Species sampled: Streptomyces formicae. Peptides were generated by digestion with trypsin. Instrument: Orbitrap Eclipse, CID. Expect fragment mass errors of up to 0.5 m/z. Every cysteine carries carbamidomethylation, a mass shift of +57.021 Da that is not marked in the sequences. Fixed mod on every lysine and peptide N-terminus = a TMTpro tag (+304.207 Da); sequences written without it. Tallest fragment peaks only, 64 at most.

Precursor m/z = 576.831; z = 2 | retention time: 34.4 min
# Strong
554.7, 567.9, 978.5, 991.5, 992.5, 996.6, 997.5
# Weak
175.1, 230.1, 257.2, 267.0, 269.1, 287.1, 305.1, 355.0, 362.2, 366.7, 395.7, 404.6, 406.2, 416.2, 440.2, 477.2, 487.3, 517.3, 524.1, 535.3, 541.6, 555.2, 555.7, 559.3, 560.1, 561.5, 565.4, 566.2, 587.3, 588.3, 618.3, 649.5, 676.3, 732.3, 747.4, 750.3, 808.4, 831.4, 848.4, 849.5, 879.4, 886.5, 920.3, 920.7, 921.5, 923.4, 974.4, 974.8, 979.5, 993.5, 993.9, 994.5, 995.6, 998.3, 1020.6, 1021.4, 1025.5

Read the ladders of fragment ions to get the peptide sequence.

The precursor sits at m/z 576.831 with charge 2+, so the neutral mass is 1151.647 Da.

Reading from the C-terminal end, the y series starts at water plus a proton (19.018):
y1 175.1: +156.1 = R
y(n) 416.2: +241.1 = maybe L/I + Q; order not shown
y(n) 747.4: +331.2 = an unassigned stretch
Taking the last y ion from MH+ leaves 405.3 = T with the terminal +304.21

Take a proton (1.007) as the start and read the b series from the N-terminus:
b1 406.2: +405.2 = T with the terminal +304.21
b2 535.3: +129.1 = E
b(n) 808.4: +273.1 = maybe C(+57.02) + L/I, or S + W; order not shown
b(n) 879.4: +71.0 = A
b(n) 978.5: +99.1 = V
From the last b ion to the whole peptide (MH+ - H2O): 156.1 = R

Joining the ladders at b 535.3 and y 416.2: 202.2 = maybe A + M, or D + S, or T + T; order not shown
Joining the ladders at b 808.4 and y 416.2: 70.9 = A

These singly charged ions give only part of the sequence: TE[202.2 Da]AAVR.

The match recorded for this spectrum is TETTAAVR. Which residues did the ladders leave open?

- TT: calculated 202.095, observed 202.2
Total: 1151.647 Da calculated, 1151.647 Da from the precursor.

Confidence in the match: 0.99
Ions assigned: 175.1 (y1), 416.2 (y4), 747.4 (y7), 406.2 (b1), 535.3 (b2), 808.4 (b5), 879.4 (b6), 978.5 (b7), 257.2 (y2-NH3), 618.3 (y6 or b3-H2O), 567.9 (parent-H2O^2), 979.5 (b7 M+1)